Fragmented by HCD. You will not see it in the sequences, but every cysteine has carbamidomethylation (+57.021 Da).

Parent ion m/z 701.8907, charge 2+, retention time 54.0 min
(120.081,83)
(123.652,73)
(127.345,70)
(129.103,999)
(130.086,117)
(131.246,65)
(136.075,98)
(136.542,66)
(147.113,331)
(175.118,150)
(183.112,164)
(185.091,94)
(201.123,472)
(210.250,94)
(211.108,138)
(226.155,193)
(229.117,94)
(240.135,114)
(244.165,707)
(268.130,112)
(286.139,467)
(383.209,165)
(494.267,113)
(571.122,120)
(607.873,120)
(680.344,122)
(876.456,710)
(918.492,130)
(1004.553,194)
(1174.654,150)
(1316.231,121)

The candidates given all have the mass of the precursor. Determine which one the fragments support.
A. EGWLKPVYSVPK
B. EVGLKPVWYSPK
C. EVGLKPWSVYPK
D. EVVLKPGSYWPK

The peptide is EVGLKPVWYSPK (B). A count of matched b and y ions gives 2 for A, 9 for B, 7 for C and 5 for D.

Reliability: very high
Ion assignments:
ion	m/z
y1 +K	147.11
y2 +P	244.17
y4 +YS	494.27
y5 +W	680.34
y7 +PV	876.46
y8 +K	1004.55
y10 +GL	1174.65
b2 +EV	229.12
b3 +G	286.14
y1-H2O	129.10
y1-NH3	130.09
y2-H2O	226.16
b2-H2O	211.11
b3-H2O	268.13
a2	201.12
int SP	185.09
int PVW	383.21
imm(Y)	136.08